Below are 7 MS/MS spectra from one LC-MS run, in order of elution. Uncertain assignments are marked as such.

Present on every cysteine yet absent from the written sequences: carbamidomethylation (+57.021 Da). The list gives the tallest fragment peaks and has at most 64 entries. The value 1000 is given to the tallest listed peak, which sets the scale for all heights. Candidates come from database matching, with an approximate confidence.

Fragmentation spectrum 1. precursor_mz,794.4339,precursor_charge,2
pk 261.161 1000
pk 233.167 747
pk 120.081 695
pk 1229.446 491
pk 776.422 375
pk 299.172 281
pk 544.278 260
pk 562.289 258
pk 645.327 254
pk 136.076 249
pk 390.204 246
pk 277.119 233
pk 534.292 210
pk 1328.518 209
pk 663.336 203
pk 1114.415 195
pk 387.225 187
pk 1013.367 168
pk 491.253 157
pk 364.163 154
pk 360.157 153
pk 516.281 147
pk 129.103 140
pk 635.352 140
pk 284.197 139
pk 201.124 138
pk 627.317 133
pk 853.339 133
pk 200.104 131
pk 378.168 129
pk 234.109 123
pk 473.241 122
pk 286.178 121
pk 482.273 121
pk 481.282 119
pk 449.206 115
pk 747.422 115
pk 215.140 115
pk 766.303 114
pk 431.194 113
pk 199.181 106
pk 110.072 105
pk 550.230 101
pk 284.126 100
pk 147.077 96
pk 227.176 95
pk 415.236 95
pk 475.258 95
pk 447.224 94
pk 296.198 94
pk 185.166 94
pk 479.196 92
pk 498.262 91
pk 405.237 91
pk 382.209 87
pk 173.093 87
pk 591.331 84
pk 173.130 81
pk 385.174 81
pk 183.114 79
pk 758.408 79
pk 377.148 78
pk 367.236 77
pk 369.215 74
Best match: LLNGDNTLGVAFTPR
Certainty: very low, 35%
Fragment assignments:
pk 261.161 1000 none
pk 233.167 747 none
pk 120.081 695 imm. F
pk 1229.446 491 none
pk 776.422 375 none
pk 299.172 281 none
pk 544.278 260 none
pk 562.289 258 none
pk 645.327 254 none
pk 136.076 249 none
pk 390.204 246 none
pk 277.119 233 none
pk 534.292 210 none
pk 1328.518 209 none
pk 663.336 203 none
pk 1114.415 195 none
pk 387.225 187 none
pk 1013.367 168 none
pk 491.253 157 none
pk 364.163 154 none
pk 360.157 153 none
pk 516.281 147 none
pk 129.103 140 none
pk 635.352 140 none
pk 284.197 139 none
pk 201.124 138 none
pk 627.317 133 b6
pk 853.339 133 none
pk 200.104 131 none
pk 378.168 129 none
pk 234.109 123 none
pk 473.241 122 none
pk 286.178 121 none
pk 482.273 121 none
pk 481.282 119 y9(2+)
pk 449.206 115 none
pk 747.422 115 y7
pk 215.140 115 none
pk 766.303 114 none
pk 431.194 113 none
pk 199.181 106 a2
pk 110.072 105 none
pk 550.230 101 none
pk 284.126 100 none
pk 147.077 96 none
pk 227.176 95 b2
pk 415.236 95 none
pk 475.258 95 none
pk 447.224 94 none
pk 296.198 94 none
pk 185.166 94 none
pk 479.196 92 none
pk 498.262 91 none
pk 405.237 91 none
pk 382.209 87 none
pk 173.093 87 none
pk 591.331 84 y5
pk 173.130 81 none
pk 385.174 81 none
pk 183.114 79 none
pk 758.408 79 none
pk 377.148 78 none
pk 367.236 77 none
pk 369.215 74 none

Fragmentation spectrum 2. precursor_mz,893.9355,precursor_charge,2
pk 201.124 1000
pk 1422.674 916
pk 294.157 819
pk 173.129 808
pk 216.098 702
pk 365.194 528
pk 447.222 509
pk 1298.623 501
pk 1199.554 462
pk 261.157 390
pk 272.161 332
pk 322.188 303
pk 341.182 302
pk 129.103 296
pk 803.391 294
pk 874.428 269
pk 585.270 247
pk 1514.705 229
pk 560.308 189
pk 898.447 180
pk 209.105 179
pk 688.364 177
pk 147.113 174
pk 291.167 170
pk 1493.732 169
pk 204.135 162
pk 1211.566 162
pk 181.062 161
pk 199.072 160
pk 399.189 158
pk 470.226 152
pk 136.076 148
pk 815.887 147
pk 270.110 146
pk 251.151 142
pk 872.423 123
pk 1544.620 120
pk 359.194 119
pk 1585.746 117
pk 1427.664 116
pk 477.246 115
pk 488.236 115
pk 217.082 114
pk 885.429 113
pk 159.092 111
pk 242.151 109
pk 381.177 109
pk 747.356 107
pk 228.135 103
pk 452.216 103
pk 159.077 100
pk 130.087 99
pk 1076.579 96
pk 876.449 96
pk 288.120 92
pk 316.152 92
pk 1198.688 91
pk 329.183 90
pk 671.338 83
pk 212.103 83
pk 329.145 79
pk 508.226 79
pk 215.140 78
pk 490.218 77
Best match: (carb)-IHAPNPTDGYNEIFR
Certainty: very low, 35%
Fragment assignments:
pk 201.124 1000 none
pk 1422.674 916 y12
pk 294.157 819 b2
pk 173.129 808 none
pk 216.098 702 none
pk 365.194 528 b3
pk 447.222 509 none
pk 1298.623 501 none
pk 1199.554 462 none
pk 261.157 390 none
pk 272.161 332 none
pk 322.188 303 y2
pk 341.182 302 none
pk 129.103 296 a1
pk 803.391 294 none
pk 874.428 269 none
pk 585.270 247 none
pk 1514.705 229 none
pk 560.308 189 none
pk 898.447 180 y7
pk 209.105 179 none
pk 688.364 177 none
pk 147.113 174 none
pk 291.167 170 none
pk 1493.732 169 none
pk 204.135 162 none
pk 1211.566 162 y10
pk 181.062 161 none
pk 199.072 160 none
pk 399.189 158 none
pk 470.226 152 none
pk 136.076 148 imm. Y
pk 815.887 147 y14(2+)
pk 270.110 146 none
pk 251.151 142 none
pk 872.423 123 none
pk 1544.620 120 none
pk 359.194 119 none
pk 1585.746 117 none
pk 1427.664 116 none
pk 477.246 115 none
pk 488.236 115 none
pk 217.082 114 none
pk 885.429 113 none
pk 159.092 111 none
pk 242.151 109 none
pk 381.177 109 none
pk 747.356 107 y13(2+)
pk 228.135 103 none
pk 452.216 103 none
pk 159.077 100 none
pk 130.087 99 none
pk 1076.579 96 none
pk 876.449 96 none
pk 288.120 92 none
pk 316.152 92 none
pk 1198.688 91 none
pk 329.183 90 none
pk 671.338 83 none
pk 212.103 83 none
pk 329.145 79 none
pk 508.226 79 none
pk 215.140 78 none
pk 490.218 77 none

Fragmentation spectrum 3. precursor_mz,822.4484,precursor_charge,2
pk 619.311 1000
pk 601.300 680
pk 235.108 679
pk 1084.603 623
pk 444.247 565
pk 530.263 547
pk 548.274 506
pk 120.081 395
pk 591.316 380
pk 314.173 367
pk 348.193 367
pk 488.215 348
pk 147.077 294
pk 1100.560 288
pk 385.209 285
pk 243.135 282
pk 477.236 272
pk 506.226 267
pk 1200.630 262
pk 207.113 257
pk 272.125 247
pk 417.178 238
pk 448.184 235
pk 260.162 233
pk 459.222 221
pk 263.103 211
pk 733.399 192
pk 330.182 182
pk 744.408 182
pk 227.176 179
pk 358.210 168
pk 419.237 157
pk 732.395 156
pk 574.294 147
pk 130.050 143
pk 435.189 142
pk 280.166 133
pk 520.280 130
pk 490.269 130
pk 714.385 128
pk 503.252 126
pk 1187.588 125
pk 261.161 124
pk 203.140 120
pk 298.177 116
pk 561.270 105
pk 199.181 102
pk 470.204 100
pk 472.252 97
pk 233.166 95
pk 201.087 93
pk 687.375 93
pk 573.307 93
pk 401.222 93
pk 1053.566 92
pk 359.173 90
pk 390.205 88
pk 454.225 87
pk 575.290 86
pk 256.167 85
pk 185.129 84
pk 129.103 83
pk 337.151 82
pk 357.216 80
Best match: GKAPEIGSEIAFPSLQ
Certainty: low, 55%
Fragment assignments:
pk 619.311 1000 none
pk 601.300 680 none
pk 235.108 679 none
pk 1084.603 623 none
pk 444.247 565 y4
pk 530.263 547 none
pk 548.274 506 none
pk 120.081 395 imm. F
pk 591.316 380 y5
pk 314.173 367 none
pk 348.193 367 none
pk 488.215 348 none
pk 147.077 294 y1
pk 1100.560 288 none
pk 385.209 285 none
pk 243.135 282 y2-NH3
pk 477.236 272 none
pk 506.226 267 none
pk 1200.630 262 b12
pk 207.113 257 none
pk 272.125 247 none
pk 417.178 238 none
pk 448.184 235 none
pk 260.162 233 y2
pk 459.222 221 none
pk 263.103 211 none
pk 733.399 192 none
pk 330.182 182 none
pk 744.408 182 none
pk 227.176 179 none
pk 358.210 168 none
pk 419.237 157 none
pk 732.395 156 none
pk 574.294 147 y5-NH3
pk 130.050 143 y1-NH3
pk 435.189 142 none
pk 280.166 133 none
pk 520.280 130 none
pk 490.269 130 none
pk 714.385 128 none
pk 503.252 126 none
pk 1187.588 125 none
pk 261.161 124 none
pk 203.140 120 none
pk 298.177 116 none
pk 561.270 105 none
pk 199.181 102 none
pk 470.204 100 none
pk 472.252 97 none
pk 233.166 95 none
pk 201.087 93 none
pk 687.375 93 none
pk 573.307 93 y5-H2O
pk 401.222 93 none
pk 1053.566 92 b11
pk 359.173 90 none
pk 390.205 88 none
pk 454.225 87 none
pk 575.290 86 none
pk 256.167 85 none
pk 185.129 84 none
pk 129.103 83 none
pk 337.151 82 none
pk 357.216 80 none

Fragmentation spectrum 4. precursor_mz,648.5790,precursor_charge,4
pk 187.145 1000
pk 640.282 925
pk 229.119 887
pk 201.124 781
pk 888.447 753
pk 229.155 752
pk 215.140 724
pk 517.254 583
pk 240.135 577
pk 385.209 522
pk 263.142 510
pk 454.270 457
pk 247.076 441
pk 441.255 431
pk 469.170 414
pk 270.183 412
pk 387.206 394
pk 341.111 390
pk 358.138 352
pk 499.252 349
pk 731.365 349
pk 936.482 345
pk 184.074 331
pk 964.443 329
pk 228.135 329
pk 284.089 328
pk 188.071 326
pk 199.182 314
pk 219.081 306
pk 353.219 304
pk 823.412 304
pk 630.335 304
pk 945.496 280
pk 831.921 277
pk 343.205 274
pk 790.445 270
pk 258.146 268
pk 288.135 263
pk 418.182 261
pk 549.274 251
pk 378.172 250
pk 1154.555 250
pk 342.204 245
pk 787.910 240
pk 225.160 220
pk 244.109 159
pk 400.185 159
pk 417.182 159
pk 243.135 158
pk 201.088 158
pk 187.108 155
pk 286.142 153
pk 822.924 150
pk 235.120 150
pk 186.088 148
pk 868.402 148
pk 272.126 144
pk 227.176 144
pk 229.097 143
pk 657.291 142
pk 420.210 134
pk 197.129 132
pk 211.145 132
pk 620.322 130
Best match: EGDGQLTLNSLIEHYKELEGSEK as its M+2 isotope
Certainty: low, 60%
Fragment assignments:
pk 187.145 1000 none
pk 640.282 925 none
pk 229.119 887 none
pk 201.124 781 none
pk 888.447 753 y15(2+)
pk 229.155 752 none
pk 215.140 724 none
pk 517.254 583 none
pk 240.135 577 none
pk 385.209 522 none
pk 263.142 510 none
pk 454.270 457 none
pk 247.076 441 none
pk 441.255 431 none
pk 469.170 414 b5-H2O
pk 270.183 412 none
pk 387.206 394 none
pk 341.111 390 b4-H2O
pk 358.138 352 none
pk 499.252 349 none
pk 731.365 349 y12(2+)
pk 936.482 345 y16-NH3(2+)
pk 184.074 331 none
pk 964.443 329 none
pk 228.135 329 none
pk 284.089 328 b3-H2O
pk 188.071 326 none
pk 199.182 314 none
pk 219.081 306 none
pk 353.219 304 none
pk 823.412 304 none
pk 630.335 304 y16(3+)
pk 945.496 280 none
pk 831.921 277 none
pk 343.205 274 none
pk 790.445 270 none
pk 258.146 268 y2-H2O
pk 288.135 263 none
pk 418.182 261 none
pk 549.274 251 none
pk 378.172 250 none
pk 1154.555 250 none
pk 342.204 245 none
pk 787.910 240 y13(2+)
pk 225.160 220 none
pk 244.109 159 none
pk 400.185 159 none
pk 417.182 159 none
pk 243.135 158 none
pk 201.088 158 none
pk 187.108 155 none
pk 286.142 153 none
pk 822.924 150 none
pk 235.120 150 none
pk 186.088 148 none
pk 868.402 148 none
pk 272.126 144 none
pk 227.176 144 none
pk 229.097 143 none
pk 657.291 142 none
pk 420.210 134 y4
pk 197.129 132 none
pk 211.145 132 none
pk 620.322 130 none

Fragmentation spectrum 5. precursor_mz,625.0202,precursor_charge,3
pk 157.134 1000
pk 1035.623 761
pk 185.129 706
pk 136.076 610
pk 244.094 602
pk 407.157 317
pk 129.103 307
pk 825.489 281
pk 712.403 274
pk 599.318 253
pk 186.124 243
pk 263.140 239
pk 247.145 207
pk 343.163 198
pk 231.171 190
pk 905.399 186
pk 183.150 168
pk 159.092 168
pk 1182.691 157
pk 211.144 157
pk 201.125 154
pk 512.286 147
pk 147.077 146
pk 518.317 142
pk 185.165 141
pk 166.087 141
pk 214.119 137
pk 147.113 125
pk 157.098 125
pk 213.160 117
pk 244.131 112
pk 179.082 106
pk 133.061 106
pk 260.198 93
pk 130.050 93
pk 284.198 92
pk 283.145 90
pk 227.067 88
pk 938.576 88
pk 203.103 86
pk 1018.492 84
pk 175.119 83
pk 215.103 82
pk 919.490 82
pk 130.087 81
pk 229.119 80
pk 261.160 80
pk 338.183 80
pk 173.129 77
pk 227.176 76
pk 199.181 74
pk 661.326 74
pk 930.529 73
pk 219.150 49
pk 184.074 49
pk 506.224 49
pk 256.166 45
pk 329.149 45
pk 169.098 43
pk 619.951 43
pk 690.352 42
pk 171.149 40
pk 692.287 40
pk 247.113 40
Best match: ALVDQYFPIIISHLDK as its M+1 isotope
Certainty: very high, 99%
Bonds covered: 10 of 15
Fragment assignments:
pk 157.134 1000 a2
pk 1035.623 761 y9
pk 185.129 706 b2
pk 136.076 610 imm. Y
pk 244.094 602 int(DQ)
pk 407.157 317 int(DQY)
pk 129.103 307 y1-H2O
pk 825.489 281 y7
pk 712.403 274 y6
pk 599.318 253 y5
pk 186.124 243 none
pk 263.140 239 none
pk 247.145 207 none
pk 343.163 198 int(VDQ)
pk 231.171 190 none
pk 905.399 186 none
pk 183.150 168 int(PI-CO)
pk 159.092 168 none
pk 1182.691 157 y10
pk 211.144 157 int(PI)
pk 201.125 154 int(IS)
pk 512.286 147 y4
pk 147.077 146 none
pk 518.317 142 y9(2+)
pk 185.165 141 int(LV-CO)
pk 166.087 141 none
pk 214.119 137 none
pk 147.113 125 y1
pk 157.098 125 none
pk 213.160 117 int(LV)
pk 244.131 112 y2-H2O
pk 179.082 106 none
pk 133.061 106 none
pk 260.198 93 none
pk 130.050 93 none
pk 284.198 92 b3
pk 283.145 90 none
pk 227.067 88 none
pk 938.576 88 y8
pk 203.103 86 none
pk 1018.492 84 none
pk 175.119 83 none
pk 215.103 82 int(VD)
pk 919.490 82 none
pk 130.087 81 y1-NH3
pk 229.119 80 int(LD)
pk 261.160 80 none
pk 338.183 80 int(ISH)
pk 173.129 77 int(IS-CO)
pk 227.176 76 int(II)
pk 199.181 74 int(II-CO)
pk 661.326 74 none
pk 930.529 73 none
pk 219.150 49 none
pk 184.074 49 none
pk 506.224 49 int(VDQY)
pk 256.166 45 none
pk 329.149 45 none
pk 169.098 43 none
pk 619.951 43 none
pk 690.352 42 b6
pk 171.149 40 none
pk 692.287 40 none
pk 247.113 40 none

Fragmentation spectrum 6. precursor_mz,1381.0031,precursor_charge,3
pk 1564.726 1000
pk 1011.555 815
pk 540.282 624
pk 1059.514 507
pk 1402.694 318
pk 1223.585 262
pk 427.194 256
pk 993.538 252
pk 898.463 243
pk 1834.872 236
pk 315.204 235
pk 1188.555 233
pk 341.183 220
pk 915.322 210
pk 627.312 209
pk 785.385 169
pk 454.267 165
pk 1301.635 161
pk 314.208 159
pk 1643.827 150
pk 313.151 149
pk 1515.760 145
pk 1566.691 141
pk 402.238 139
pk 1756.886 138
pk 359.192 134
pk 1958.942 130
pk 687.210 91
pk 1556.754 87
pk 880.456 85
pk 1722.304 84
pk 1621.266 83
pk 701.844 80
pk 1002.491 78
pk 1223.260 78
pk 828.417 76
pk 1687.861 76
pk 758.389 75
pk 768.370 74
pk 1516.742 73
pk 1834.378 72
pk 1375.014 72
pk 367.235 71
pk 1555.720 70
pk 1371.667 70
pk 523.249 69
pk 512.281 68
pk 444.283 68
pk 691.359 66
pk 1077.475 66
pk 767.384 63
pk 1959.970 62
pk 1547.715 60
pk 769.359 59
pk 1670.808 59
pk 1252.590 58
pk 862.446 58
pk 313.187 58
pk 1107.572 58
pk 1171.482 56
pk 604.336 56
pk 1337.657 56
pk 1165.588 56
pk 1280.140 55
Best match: ILSASPQSNIPEDDDDIDAALSDLQLTLEGSSHSTTSPAK as its M+2 isotope
Certainty: high, 90%
Bonds covered: 19 of 39
Fragment assignments:
pk 1564.726 1000 y30(2+)
pk 1011.555 815 b10
pk 540.282 624 int(PQSNI)
pk 1059.514 507 y11
pk 1402.694 318 y14
pk 1223.585 262 none
pk 427.194 256 int(PQSN)
pk 993.538 252 b10-H2O
pk 898.463 243 b9
pk 1834.872 236 y35(2+) iso1
pk 315.204 235 y3
pk 1188.555 233 y12
pk 341.183 220 none
pk 915.322 210 none
pk 627.312 209 none
pk 785.385 169 none
pk 454.267 165 b5-H2O
pk 1301.635 161 y13
pk 314.208 159 b3
pk 1643.827 150 y16
pk 313.151 149 int(SPQ)
pk 1515.760 145 y15
pk 1566.691 141 none
pk 402.238 139 y4
pk 1756.886 138 y17
pk 359.192 134 int(LSAS)
pk 1958.942 130 y19
pk 687.210 91 int(PEDDDD)
pk 1556.754 87 none
pk 880.456 85 b9-H2O
pk 1722.304 84 none
pk 1621.266 83 y31(2+)
pk 701.844 80 y14(2+)
pk 1002.491 78 y10
pk 1223.260 78 none
pk 828.417 76 y8
pk 1687.861 76 none
pk 758.389 75 y15(2+)
pk 768.370 74 none
pk 1516.742 73 none
pk 1834.378 72 y35(2+)
pk 1375.014 72 none
pk 367.235 71 b4-H2O
pk 1555.720 70 y30-H2O(2+)
pk 1371.667 70 none
pk 523.249 69 none
pk 512.281 68 none
pk 444.283 68 none
pk 691.359 66 y7
pk 1077.475 66 none
pk 767.384 63 b8-NH3
pk 1959.970 62 none
pk 1547.715 60 none
pk 769.359 59 none
pk 1670.808 59 none
pk 1252.590 58 none
pk 862.446 58 none
pk 313.187 58 none
pk 1107.572 58 y22(2+)
pk 1171.482 56 none
pk 604.336 56 y6
pk 1337.657 56 none
pk 1165.588 56 none
pk 1280.140 55 none

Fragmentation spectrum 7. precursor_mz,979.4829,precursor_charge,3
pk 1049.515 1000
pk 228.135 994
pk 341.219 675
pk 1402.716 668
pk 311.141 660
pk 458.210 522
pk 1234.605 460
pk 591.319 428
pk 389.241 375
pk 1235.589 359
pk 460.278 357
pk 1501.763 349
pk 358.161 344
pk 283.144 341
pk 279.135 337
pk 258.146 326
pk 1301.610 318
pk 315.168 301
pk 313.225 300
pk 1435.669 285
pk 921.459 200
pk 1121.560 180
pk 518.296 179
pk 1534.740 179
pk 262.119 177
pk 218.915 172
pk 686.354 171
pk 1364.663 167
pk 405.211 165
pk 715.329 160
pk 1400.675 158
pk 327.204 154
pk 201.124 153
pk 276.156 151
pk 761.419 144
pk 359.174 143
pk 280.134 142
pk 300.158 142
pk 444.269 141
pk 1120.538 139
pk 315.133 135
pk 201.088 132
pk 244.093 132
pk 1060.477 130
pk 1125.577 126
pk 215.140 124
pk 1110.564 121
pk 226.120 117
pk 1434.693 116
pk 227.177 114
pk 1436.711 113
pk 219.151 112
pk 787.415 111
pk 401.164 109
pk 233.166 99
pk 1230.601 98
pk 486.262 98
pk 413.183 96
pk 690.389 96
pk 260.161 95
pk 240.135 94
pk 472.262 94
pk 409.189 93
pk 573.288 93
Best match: GGIIMDVTNAEEAVVAENAGACAVMALEK as its M+3 isotope
Certainty: low, 60%
Other candidates: GGIIMDVTNAEEAVVAEN(deam)AGACAVMALEK as its M+2 isotope, low, 40%
Fragment assignments (best match):
pk 1049.515 1000 y10
pk 228.135 994 b3
pk 341.219 675 b4
pk 1402.716 668 none
pk 311.141 660 none
pk 458.210 522 none
pk 1234.605 460 y12
pk 591.319 428 y5
pk 389.241 375 y3
pk 1235.589 359 none
pk 460.278 357 y4
pk 1501.763 349 none
pk 358.161 344 none
pk 283.144 341 none
pk 279.135 337 none
pk 258.146 326 y2-H2O
pk 1301.610 318 b13
pk 315.168 301 int(VTN)
pk 313.225 300 a4
pk 1435.669 285 none
pk 921.459 200 y8
pk 1121.560 180 none
pk 518.296 179 none
pk 1534.740 179 none
pk 262.119 177 none
pk 218.915 172 none
pk 686.354 171 b7
pk 1364.663 167 none
pk 405.211 165 none
pk 715.329 160 none
pk 1400.675 158 b14
pk 327.204 154 none
pk 201.124 153 int(VT)
pk 276.156 151 y2
pk 761.419 144 y7
pk 359.174 143 none
pk 280.134 142 none
pk 300.158 142 int(EAV)
pk 444.269 141 a5
pk 1120.538 139 none
pk 315.133 135 int(NAE)
pk 201.088 132 int(AE)
pk 244.093 132 int(EN)
pk 1060.477 130 none
pk 1125.577 126 none
pk 215.140 124 none
pk 1110.564 121 none
pk 226.120 117 none
pk 1434.693 116 y14
pk 227.177 114 int(II)
pk 1436.711 113 none
pk 219.151 112 none
pk 787.415 111 none
pk 401.164 109 none
pk 233.166 99 none
pk 1230.601 98 none
pk 486.262 98 none
pk 413.183 96 none
pk 690.389 96 y6
pk 260.161 95 none
pk 240.135 94 none
pk 472.262 94 b5
pk 409.189 93 none
pk 573.288 93 none

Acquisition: Source species: Nematostella vectensis. Sample conditions: material: whole polyps (3 females pooled); strain: North Carolina population; treatment: control (20 °C, normal conditions). Enzyme: trypsin. Instrument: Q Exactive (fragmentation by HCD).